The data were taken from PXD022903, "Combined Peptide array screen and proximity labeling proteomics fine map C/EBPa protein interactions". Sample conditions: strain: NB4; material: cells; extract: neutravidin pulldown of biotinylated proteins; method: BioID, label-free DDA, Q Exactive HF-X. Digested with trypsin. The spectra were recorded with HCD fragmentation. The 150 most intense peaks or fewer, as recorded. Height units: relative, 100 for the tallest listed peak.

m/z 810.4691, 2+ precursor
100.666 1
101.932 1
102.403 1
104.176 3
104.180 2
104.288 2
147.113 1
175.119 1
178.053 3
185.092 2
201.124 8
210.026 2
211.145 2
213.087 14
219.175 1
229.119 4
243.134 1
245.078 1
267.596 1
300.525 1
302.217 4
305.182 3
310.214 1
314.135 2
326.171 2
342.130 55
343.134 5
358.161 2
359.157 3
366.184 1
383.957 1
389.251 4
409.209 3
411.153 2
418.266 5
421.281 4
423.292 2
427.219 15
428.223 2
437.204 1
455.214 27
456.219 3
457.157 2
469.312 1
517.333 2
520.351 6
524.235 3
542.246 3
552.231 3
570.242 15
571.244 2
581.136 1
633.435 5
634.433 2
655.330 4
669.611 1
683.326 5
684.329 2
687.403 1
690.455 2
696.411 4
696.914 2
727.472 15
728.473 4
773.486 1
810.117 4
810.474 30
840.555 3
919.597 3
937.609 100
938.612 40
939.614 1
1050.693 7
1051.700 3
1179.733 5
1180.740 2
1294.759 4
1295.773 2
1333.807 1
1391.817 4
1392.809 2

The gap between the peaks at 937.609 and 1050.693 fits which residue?
The peaks are 113.084 apart, matching leucine or isoleucine (L/I) with residue mass 113.084.

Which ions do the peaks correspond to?
147.113 (y1 +K), 305.182 (y3 +GT), 418.266 (y4 +I), 517.333 (y5 +V), 727.472 (y7 +PL), 840.555 (y8 +L), 937.609 (y9 +P), 469.312 (y9++), 1050.693 (y10 +I), 1179.733 (y11 +E), 1294.759 (y12 +D), 1391.817 (y13 +P), 696.411 (y13++), 229.119 (b2 +DL), 326.171 (b3 +P), 570.242 (b5 +DE), 683.326 (b6 +I), 919.597 (y9-H2O), 687.403 (y13-H2O++), 552.231 (b5-H2O), 201.124 (a2), 542.246 (a5), 655.330 (a6), 185.092 (PD-CO internal), 211.145 (LP internal), 213.087 (PD internal), 243.134 (EI internal), 245.078 (DE internal), 310.214 (PLV internal), 342.130 (PDE internal), 358.161 (DEI internal), 421.281 (IPLP internal), 455.214 (LPDE internal), 520.351 (PLPLV internal), 633.435 (PLPLVI internal), 343.134 (PDE internal isotope), 456.219 (LPDE internal isotope), 571.244 (b5 isotope), 634.433 (PLPLVI internal isotope), 684.329 (b6 isotope), 696.914 (y13++ isotope), 728.473 (y7 isotope), 938.612 (y9 isotope), 939.614 (y9 2nd isotope), 1051.700 (y10 isotope), 1180.740 (y11 isotope), 1295.773 (y12 isotope), 1392.809 (y13 isotope)

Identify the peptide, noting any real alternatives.
DLPDEIPLPLVIGTK
Match confidence: almost certain, 99%
Other candidates: none found

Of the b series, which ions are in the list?
b2, b3, b5 and b6.

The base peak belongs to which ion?
Peak m/z 937.609 -> y9: the last 9 residues (PLPLVIGTK), charge 1+.

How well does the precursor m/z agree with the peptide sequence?
The computed m/z is 810.4664; the error is therefore +3.4 ppm.